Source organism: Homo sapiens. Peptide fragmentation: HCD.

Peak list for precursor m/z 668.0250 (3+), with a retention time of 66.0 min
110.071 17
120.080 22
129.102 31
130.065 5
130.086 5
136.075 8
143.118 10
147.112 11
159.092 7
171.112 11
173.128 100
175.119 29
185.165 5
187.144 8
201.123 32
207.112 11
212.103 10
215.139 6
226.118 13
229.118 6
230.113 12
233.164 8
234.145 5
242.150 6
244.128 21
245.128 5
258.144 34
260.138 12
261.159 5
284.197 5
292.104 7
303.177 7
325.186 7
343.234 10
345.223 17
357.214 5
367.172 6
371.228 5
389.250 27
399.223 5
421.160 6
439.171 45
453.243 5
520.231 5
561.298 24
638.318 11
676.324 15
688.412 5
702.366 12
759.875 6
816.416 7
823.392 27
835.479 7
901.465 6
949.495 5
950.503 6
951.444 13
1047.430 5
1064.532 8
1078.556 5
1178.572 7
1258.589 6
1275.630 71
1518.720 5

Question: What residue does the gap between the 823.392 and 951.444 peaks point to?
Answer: Taking the difference yields 128.052, in agreement with glutamine (Q), residue mass 128.059.

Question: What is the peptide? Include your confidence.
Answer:
  SLGLIDKPNLQFDTDAVR: confident

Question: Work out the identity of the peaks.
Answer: a2 (173.128), y11 (1275.630), b3 (258.144), b2 (201.123), y1 (175.119), y7 (823.392), y5 (561.298), F immonium (120.080), internal-DK (244.128), y3 (345.223), y6 (676.324), y8 (951.444), y12²⁺ (702.366), y11²⁺ (638.318), internal-LG (171.112), internal-LG-CO (143.118), internal-PN (212.103), a4 (343.234), y9 (1064.532), y10 (1178.572), internal-PNL (325.186), y14²⁺ (816.416), y16²⁺ (901.465), internal-ID (229.118), y13²⁺ (759.875), internal-LQ (242.150), internal-PNLQ (453.243), b4 (371.228), internal-LGL (284.197), internal-IDK (357.214), y17-NH3²⁺ (949.495), internal-GLID (399.223)

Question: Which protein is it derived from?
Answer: Polyphosphoinositide phosphatase (FIG4, Q92562), residues 511 to 528.

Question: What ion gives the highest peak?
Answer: The peak at m/z 173.128 belongs to a2, i.e. the first 2 residues (SL), charge 1+, minus CO.

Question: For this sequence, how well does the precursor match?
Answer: A theoretical m/z of 668.0250 puts the error at 0.0 ppm.

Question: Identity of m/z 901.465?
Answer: The identity of the m/z 901.465 peak is y16²⁺: the last 16 residues (GLIDKPNLQFDTDAVR), charge 2+.